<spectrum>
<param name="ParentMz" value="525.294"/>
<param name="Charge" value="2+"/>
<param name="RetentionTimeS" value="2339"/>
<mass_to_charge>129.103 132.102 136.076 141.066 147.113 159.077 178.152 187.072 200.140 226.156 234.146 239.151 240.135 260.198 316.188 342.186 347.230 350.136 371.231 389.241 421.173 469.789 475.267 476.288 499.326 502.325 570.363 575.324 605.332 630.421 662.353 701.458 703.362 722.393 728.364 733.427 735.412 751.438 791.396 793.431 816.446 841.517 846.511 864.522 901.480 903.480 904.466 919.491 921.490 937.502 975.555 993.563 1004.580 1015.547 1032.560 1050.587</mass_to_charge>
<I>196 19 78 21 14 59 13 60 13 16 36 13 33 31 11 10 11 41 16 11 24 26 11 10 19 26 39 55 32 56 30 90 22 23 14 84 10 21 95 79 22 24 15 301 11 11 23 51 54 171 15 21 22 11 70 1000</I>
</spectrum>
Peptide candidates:
* KQAFPMISK	90%
Modified residues: none; Molecular formula: C48H80N12O12S; Bonds covered: 7 of 8; Protein: Ribosomal protein S6 kinase beta-1 (RPS6KB1, P23443); Location: 508-516; Species: Homo sapiens; Measured neutral mass: 1048.573 Da; Order taken from the database: P5-M6
Assignments: 147.113 -> y1 | 234.146 -> y2 | 347.230 -> y3 | 575.324 -> y5 | 722.393 -> y6 | 793.431 -> y7 | 921.490 -> y8 | 475.267 -> b4 | 703.362 -> b6 | 816.446 -> b7 | 903.480 -> b8 | 129.103 -> y1-H2O | 904.466 -> y8-NH3 | 239.151 -> b2-H2O | 240.135 -> b2-NH3
Likely co-fragmented peptide: GEYAKLEKI (2+), giving 132.102 -> y1 | 187.072 -> b2 | 260.198 -> y2 | 350.136 -> b3 | 389.241 -> y3 | 421.173 -> b4 | 502.325 -> y4 | 630.421 -> y5 | 662.353 -> b6 | 701.458 -> y6 | 791.396 -> b7 | 864.522 -> y7 | 919.491 -> b8 | 993.563 -> y8

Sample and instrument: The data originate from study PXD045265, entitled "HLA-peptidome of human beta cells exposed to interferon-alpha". organism=Homo sapiens. Sample conditions: strain: ECN90 beta-cell line; material: pancreatic beta cells; treatment: interferon-alpha; fraction: odd HPLC fractions pool. Was there a digestion step? No, the peptides were measured without protease treatment. Data were collected on Q Exactive HF.